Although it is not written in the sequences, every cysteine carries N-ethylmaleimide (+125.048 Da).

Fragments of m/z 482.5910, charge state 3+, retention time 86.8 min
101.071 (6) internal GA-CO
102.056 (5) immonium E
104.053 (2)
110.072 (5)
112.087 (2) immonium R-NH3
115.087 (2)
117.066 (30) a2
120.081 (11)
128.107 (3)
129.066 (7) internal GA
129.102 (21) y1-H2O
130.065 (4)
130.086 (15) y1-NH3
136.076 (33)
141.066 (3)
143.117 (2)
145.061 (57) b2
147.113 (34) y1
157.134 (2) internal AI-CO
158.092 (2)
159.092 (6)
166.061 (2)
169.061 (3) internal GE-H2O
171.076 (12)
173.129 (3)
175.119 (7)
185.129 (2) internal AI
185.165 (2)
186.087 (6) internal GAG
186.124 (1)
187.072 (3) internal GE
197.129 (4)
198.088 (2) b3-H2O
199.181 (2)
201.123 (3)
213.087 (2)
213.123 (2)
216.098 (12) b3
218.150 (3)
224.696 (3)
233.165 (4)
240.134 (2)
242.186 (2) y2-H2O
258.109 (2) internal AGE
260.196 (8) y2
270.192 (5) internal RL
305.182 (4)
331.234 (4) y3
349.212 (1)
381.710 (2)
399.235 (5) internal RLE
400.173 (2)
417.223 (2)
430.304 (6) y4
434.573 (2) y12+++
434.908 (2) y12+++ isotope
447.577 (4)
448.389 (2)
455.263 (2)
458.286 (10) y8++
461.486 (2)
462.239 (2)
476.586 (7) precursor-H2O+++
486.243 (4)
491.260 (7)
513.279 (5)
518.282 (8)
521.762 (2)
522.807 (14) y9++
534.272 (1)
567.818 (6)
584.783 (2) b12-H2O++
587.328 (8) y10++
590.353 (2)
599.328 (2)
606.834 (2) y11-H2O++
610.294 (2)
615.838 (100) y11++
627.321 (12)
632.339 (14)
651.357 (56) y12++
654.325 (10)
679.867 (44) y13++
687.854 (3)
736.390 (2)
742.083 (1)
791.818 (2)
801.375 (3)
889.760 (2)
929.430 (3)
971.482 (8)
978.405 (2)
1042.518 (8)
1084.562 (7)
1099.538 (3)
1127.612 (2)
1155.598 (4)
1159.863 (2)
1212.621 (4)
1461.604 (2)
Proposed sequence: SGAGEESRLEVAIK, probability 0.99
Molecular formula: C60H104N18O23
Calculated mass: 1444.7522 Da
Mass error: -0.7 ppm
Cleavages seen: 10 of 13
Source protein: Tyrosine-protein kinase Shark (Shark, Q24145)
Protein's organism: Drosophila melanogaster
Precursor neutral mass: 1444.751 Da
Order taken from the database: S7-E10

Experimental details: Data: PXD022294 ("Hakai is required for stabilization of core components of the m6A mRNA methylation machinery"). Species: Drosophila melanogaster. Sample details: strain: S2R+; material: cells; genotype: control knockdown (lacZ dsRNA). The digestion used trypsin. The mass spectrometer used was Q Exactive Plus, with HCD as the fragmentation method.